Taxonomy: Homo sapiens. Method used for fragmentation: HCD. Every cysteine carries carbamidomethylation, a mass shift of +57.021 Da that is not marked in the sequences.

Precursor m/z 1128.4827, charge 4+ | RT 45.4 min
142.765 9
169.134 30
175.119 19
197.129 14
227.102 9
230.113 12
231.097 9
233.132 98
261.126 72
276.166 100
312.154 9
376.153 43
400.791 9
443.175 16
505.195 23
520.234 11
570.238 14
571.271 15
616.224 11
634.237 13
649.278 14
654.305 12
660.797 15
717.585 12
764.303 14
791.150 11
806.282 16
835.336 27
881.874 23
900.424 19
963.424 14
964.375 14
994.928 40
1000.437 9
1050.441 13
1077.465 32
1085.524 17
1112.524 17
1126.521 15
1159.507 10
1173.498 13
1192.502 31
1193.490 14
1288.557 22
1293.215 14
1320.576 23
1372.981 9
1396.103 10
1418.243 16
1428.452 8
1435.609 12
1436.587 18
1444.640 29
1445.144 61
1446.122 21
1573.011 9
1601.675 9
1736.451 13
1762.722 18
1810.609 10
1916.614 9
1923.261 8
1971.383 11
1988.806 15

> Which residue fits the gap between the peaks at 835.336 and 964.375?
A gap of 129.039 fits glutamate (E), residue mass 129.043.

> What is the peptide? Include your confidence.
M(ox)LDEEGDTQTEETQPSETKEVEPEPTEDKDLEADEEDTR (confidence 99%)

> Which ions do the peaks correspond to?
276.166 [y2] | 233.132 [a2] | 261.126 [b2] | 1445.144 [y25^2 iso1] | 376.153 [b3] | 994.928 [y17^2] | 1077.465 [y9] | 1192.502 [y10] | 1444.640 [y25^2] | 835.336 [y7] | 505.195 [b4] | 1320.576 [y11] | 881.874 [y15^2] | 175.119 [y1] | 806.282 [b7] | 443.175 [int PTED] | 571.271 [int PTEDK] | 660.797 [y11^2] | 764.303 [y6] | 649.278 [y5] | 964.375 [y8] | 1293.215 [y34^3] | 963.424 [y25^3] | 197.129 [b2-CH4SO] | 570.238 [b5-CH4SO] | 1173.498 [y20^2] | 634.237 [b5] | 1050.441 [y18-H2O^2] | 1435.609 [y12] | 230.113 [int TQ] | 616.224 [b5-H2O] | 520.234 [y4] | 1396.103 [y24^2] | 1159.507 [y30^3] | 312.154 [b3-CH4SO] | 227.102 [int EP] | 231.097 [int TE]

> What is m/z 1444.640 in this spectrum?
The signal at m/z 1444.640 is annotated y25^2: the last 25 residues (PSETKEVEPEPTEDKDLEADEEDTR), charge 2+.

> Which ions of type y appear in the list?
y1, y2, y4, y5, y6, y7, y8, y9, y10, y11, y12, y15, y17, y20, y24, y25, y30 and y34.

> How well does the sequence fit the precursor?
The mass error is +0.7 ppm, as the calculated m/z is 1128.4819.

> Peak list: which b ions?
b2, b3, b4, b5 and b7.